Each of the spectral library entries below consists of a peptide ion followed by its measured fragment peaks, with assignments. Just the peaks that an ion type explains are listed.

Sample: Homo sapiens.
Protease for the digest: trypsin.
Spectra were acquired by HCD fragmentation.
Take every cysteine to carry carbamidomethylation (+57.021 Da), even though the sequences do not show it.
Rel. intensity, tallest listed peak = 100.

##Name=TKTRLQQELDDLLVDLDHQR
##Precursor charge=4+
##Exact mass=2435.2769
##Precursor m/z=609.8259
"MZ","Abund","Ion"
"101.071","45","immonium Q"
"110.072","44","immonium H"
"175.119","67","y1"
"220.621","12","y3^2+"
"230.150","14","b2"
"303.177","19","y2"
"344.143","29","internal-LDD"
"392.190","11","y6^2+"
"440.236","98","y3"
"441.725","12","y7^2+"
"487.295","12","b4"
"493.273","32","b8^2+"
"555.263","33","y4"
"607.328","12","b10^2+"
"655.833","13","b11-H2O^2+"
"656.325","15","b11-NH3^2+"
"664.843","45","b11^2+"
"668.346","55","y5"
"711.420","23","b6-NH3"
"728.446","16","b6"
"765.362","11","y6-H2O"
"766.354","12","y6-NH3"
"783.373","100","y6"
"882.442","79","y7"
"995.526","25","y8"
P(correct): 99%